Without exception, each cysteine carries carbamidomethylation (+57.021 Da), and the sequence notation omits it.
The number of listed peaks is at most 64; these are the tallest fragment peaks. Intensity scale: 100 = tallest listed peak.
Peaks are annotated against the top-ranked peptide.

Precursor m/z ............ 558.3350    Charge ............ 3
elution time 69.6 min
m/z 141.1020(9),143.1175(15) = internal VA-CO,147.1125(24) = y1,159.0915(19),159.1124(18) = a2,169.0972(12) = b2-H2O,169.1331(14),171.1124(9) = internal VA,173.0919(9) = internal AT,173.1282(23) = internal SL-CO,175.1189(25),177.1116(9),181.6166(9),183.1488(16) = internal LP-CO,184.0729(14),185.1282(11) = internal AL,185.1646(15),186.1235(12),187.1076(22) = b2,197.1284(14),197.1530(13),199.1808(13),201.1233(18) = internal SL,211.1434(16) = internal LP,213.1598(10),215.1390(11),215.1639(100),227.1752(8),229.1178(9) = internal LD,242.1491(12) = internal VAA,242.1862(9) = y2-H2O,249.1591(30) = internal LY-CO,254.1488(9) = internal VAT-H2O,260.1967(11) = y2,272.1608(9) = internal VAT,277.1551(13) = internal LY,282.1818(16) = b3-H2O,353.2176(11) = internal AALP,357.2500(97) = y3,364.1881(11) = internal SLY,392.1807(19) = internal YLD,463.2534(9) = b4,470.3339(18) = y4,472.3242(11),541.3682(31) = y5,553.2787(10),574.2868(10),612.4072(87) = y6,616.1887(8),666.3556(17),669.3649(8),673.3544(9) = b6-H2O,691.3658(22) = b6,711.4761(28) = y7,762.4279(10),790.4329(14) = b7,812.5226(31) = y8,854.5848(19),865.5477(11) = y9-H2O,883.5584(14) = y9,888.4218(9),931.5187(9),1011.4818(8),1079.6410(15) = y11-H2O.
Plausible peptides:
* VSLYLDVATVAALPLK | very strong, 99%
Elemental formula: C79H133N17O22
Theoretical neutral mass: 1671.9811 Da
Precursor error: +1.2 ppm
Matched intensity: 64%
Species: Drosophila melanogaster
Residues whose order the peaks leave open: V1-S2, L3-Y4, L5-D6

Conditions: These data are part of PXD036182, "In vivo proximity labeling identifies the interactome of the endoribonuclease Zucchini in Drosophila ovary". Derived from Drosophila melanogaster. Conditions of this sample: material: ovary; genotype: transgenic Zucchini-TurboID; treatment: bait: Zucchini-TurboID; extract: streptavidin-enriched biotinylated peptides. The protease here was trypsin. The spectra come from Orbitrap Eclipse, and fragmentation was by HCD.